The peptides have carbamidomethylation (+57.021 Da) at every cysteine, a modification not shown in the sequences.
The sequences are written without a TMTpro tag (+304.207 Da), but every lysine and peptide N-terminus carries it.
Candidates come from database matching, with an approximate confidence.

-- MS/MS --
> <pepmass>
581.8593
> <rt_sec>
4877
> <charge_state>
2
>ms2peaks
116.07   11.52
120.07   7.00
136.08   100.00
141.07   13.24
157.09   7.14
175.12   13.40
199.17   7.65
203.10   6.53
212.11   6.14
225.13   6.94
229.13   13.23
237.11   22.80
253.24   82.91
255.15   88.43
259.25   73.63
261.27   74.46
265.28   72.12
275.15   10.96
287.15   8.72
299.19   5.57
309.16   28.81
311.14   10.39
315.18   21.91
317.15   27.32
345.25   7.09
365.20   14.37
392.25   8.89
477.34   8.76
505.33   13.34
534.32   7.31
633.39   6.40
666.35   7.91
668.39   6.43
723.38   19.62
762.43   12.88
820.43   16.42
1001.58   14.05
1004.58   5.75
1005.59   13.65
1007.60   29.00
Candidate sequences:
1) TQVELLR (more likely than not, 75%)
2) SGLAELLR (less likely, 10%)
Matched peaks, assuming the first:
mz,ion
175.12,y1
762.43,b4
534.32,b2
633.39,b3

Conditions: Taxonomy: Cricetulus griseus. Sample details: run type: fraction series; strain: CHO-K1 GS; material: cells; extract: tryptic peptides, high pH reversed-phase fraction; fraction: fraction 2. Peptides were generated by digestion with trypsin. Data were collected on timsTOF Pro.